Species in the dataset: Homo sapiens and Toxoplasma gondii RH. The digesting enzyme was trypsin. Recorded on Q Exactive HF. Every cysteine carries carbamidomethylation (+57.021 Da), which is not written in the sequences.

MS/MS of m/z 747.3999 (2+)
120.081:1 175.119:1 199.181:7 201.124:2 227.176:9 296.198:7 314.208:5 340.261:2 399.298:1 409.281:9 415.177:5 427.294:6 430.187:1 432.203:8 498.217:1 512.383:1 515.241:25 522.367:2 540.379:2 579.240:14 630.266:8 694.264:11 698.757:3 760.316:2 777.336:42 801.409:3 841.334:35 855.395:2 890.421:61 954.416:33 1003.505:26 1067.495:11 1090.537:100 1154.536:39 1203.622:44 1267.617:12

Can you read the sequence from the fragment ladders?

The 2+ precursor ion, m/z 747.3999, has neutral mass 1492.785 Da.

y series, C-terminal end first, starting from the mass of water plus a proton (19.018):
y1 175.119: +156.101 = R
y3 432.203: +257.084 = a gap that could be C(+57.02) + P, or E + Q
y4 579.240: +147.037 = M(+15.99)
y5 694.264: +115.024 = D
y6 841.334: +147.070 = F
y7 954.416: +113.082 = L/I
y8 1067.495: +113.079 = L/I
y9 1154.536: +87.041 = S
y10 1267.617: +113.081 = L/I
Mass difference, last y ion to MH+: 226.18 = maybe L/I + L/I

b series (read from the N-terminus; start 1.007, a proton):
b2 227.176: +226.169 = maybe L/I + L/I
b3 340.261: +113.085 = L/I
b4 427.294: +87.033 = S
b5 540.379: +113.085 = L/I

Reading, N- to C-terminus: [226.169 Da]LSLLFDM[+15.9949][257.084 Da]R (unresolved stretches are given as masses). Read L as L or I.

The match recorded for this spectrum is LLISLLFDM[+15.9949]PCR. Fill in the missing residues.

226.169: LL, 226.168 by calculation
257.084: PC[+57.0215], 257.083 by calculation
Its calculated mass is 1492.778 Da, and the precursor gives 1492.785.

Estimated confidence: 99%
Ion assignments:
120.081  Imm-F
175.119  y1
199.181  a2
227.176  b2
296.198  int. LIS-H2O
314.208  int. LIS
340.261  b3
399.298  a4
409.281  b4-H2O
415.177  y3-NH3
427.294  b4
432.203  y3
512.383  a5
515.241  y4-CH4SO
522.367  b5-H2O
540.379  b5
579.240  y4
630.266  y5-CH4SO
694.264  y5
777.336  y6-CH4SO
841.334  y6
890.421  y7-CH4SO
954.416  y7
1003.505  y8-CH4SO
1067.495  y8
1090.537  y9-CH4SO
1154.536  y9
1203.622  y10-CH4SO
1267.617  y10